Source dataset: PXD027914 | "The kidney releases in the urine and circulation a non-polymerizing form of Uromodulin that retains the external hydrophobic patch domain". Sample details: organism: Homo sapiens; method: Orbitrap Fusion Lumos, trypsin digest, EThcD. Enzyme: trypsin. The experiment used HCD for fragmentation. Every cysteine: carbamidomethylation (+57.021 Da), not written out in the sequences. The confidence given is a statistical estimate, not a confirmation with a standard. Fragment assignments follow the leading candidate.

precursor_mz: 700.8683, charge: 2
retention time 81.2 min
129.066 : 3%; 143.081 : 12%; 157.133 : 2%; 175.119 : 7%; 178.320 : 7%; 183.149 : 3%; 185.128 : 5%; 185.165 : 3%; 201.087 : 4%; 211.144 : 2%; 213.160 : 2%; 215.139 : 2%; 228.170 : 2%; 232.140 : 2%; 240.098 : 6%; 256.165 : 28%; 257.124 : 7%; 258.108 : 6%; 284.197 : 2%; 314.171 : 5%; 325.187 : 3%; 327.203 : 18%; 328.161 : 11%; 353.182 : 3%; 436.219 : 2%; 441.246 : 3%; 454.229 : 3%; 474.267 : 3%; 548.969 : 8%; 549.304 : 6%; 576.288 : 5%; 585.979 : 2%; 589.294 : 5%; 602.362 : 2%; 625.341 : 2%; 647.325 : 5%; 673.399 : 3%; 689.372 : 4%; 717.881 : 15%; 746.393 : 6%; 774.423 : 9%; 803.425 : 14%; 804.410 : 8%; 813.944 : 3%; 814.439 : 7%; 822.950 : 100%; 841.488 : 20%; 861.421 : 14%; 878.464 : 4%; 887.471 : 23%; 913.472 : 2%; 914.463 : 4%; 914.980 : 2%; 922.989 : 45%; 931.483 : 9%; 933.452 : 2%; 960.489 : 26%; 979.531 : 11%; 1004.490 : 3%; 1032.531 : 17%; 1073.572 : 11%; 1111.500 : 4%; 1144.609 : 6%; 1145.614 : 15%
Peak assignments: 175.119 [y1 +R] | 576.288 [y4 +SWQ] | 647.325 [y5 +A] | 746.393 [y6 +V] | 861.421 [y7 +D] | 960.489 [y8 +V] | 1073.572 [y9 +I] | 1144.609 [y10 +A] | 129.066 [b2 +GA] | 257.124 [b3 +Q] | 328.161 [b4 +A] | 441.246 [b5 +I] | 240.098 [b3-17]
ID: GAQAIVDVASWQR
Assignment confidence: very high
Alternatives: n/a
Modifications: none | Molecular formula: C61H97N19O19 | Calculated mass: 1399.7208 Da | Mass error: +0.9 ppm | Share of listed intensity explained: 19% | Bonds covered: 9 of 12 | Precursor neutral mass: 1399.722 Da | Order taken from the database: G1-A2, S10-Q12